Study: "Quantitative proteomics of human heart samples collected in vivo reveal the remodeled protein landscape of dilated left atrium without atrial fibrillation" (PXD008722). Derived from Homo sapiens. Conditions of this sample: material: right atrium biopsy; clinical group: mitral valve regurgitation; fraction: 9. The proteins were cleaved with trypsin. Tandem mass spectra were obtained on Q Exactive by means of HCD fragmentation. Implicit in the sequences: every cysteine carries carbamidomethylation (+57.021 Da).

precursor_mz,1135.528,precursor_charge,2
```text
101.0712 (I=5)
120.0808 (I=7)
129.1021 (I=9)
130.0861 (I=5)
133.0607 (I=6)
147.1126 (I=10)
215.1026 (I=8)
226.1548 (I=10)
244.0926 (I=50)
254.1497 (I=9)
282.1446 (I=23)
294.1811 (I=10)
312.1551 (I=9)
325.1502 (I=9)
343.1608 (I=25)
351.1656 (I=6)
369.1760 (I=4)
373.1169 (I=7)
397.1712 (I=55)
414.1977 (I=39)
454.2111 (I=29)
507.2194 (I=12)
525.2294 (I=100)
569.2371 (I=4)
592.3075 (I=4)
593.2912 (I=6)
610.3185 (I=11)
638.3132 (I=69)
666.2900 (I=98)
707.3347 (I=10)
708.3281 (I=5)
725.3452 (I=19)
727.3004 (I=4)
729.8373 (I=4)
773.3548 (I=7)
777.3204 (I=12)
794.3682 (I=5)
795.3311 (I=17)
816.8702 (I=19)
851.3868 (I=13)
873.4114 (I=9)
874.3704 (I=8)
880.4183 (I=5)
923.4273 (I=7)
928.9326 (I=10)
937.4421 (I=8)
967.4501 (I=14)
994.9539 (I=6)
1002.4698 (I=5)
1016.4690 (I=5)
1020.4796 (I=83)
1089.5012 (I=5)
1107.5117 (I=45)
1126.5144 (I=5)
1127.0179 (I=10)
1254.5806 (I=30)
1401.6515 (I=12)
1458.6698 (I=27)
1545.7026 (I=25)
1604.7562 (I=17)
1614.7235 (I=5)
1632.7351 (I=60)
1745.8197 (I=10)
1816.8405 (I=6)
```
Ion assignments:
101.0712 immonium Q
120.0808 immonium F
129.1021 y1-H2O
130.0861 y1-NH3
147.1126 y1
215.1026 internal-VD
226.1548 internal-PK
244.0926 internal-DQ
254.1497 a3
282.1446 b3
294.1811 y2
343.1608 internal-VDQ
369.1760 a4
373.1169 internal-PDC
397.1712 b4
414.1977 internal-AVDQ
454.2111 y3
507.2194 b5-H2O
525.2294 b5
569.2371 y4
610.3185 a6
638.3132 b6
666.2900 y5
707.3347 b7-H2O
725.3452 b7
729.8373 y12²⁺
773.3548 y13²⁺
777.3204 y6-H2O
794.3682 b8-H2O
795.3311 y6
816.8702 y14²⁺
851.3868 b9-H2O
873.4114 y15²⁺
923.4273 y7
928.9326 y16-NH3²⁺
937.4421 y16²⁺
994.9539 y17²⁺
1002.4698 y8-H2O
1016.4690 b10
1020.4796 y8
1089.5012 y9-H2O
1107.5117 y9
1126.5144 precursor-H2O²⁺
1127.0179 precursor-NH3²⁺
1254.5806 y10
1401.6515 y11
1458.6698 y12
1545.7026 y13
1604.7562 b15
1614.7235 y14-H2O
1632.7351 y14
1745.8197 y15
1816.8405 b17
Peptide call: [-17.0265]-QAVDQISSGFFSPKEPDCFK
Chance of being right: 0.99
Other contenders: -
Modified residues: cyclisation to pyroglutamate on the N-terminus; Explained intensity: 93%; Bond coverage: 17 of 19; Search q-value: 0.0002; Precursor neutral mass: 2269.041 Da; Order not shown by the fragments: Q1-V3